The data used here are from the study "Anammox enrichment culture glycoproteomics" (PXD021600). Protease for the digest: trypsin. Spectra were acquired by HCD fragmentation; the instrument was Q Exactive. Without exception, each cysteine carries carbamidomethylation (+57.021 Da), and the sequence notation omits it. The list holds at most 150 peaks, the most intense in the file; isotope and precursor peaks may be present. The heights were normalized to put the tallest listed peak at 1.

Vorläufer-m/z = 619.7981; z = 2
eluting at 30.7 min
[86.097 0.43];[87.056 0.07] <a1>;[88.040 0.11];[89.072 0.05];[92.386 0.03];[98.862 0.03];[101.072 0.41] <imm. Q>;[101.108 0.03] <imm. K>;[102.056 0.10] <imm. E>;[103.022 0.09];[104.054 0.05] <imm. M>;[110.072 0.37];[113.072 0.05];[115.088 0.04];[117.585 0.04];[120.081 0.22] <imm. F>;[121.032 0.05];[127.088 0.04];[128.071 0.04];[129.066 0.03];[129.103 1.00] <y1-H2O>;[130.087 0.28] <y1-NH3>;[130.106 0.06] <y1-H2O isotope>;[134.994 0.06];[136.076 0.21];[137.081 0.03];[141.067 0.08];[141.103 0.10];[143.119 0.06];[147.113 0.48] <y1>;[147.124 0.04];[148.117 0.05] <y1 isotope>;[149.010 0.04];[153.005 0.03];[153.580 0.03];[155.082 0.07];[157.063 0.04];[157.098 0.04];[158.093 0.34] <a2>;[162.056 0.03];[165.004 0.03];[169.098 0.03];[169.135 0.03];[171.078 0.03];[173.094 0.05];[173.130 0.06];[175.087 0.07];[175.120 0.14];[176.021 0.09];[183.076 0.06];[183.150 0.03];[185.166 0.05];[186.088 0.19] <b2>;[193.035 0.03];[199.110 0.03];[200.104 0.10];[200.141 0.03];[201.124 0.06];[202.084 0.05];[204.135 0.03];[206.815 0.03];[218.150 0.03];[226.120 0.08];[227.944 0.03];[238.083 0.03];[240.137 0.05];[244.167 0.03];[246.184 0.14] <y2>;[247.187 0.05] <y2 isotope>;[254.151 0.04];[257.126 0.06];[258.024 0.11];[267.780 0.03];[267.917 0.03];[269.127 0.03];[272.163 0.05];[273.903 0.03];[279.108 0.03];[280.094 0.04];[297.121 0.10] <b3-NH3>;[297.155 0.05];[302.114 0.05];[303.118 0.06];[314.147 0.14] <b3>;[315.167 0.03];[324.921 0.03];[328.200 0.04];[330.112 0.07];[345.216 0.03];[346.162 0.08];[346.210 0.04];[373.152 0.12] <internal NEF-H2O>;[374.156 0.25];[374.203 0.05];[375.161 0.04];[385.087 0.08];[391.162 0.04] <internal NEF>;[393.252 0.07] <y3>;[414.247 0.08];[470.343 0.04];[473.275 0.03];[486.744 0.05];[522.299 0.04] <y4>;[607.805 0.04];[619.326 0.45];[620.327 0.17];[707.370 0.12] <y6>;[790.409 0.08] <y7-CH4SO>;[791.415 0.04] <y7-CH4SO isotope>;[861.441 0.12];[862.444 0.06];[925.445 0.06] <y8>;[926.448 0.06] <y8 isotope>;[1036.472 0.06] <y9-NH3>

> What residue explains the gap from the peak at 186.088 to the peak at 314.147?
Peak-to-peak difference 128.059; matches glutamine (Q), residue mass 128.059.

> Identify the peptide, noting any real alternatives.
NAQAM[+15.9949]ANEFVK (secure, 99%)

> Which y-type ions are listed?
y1, y2, y3, y4, y6 and y8.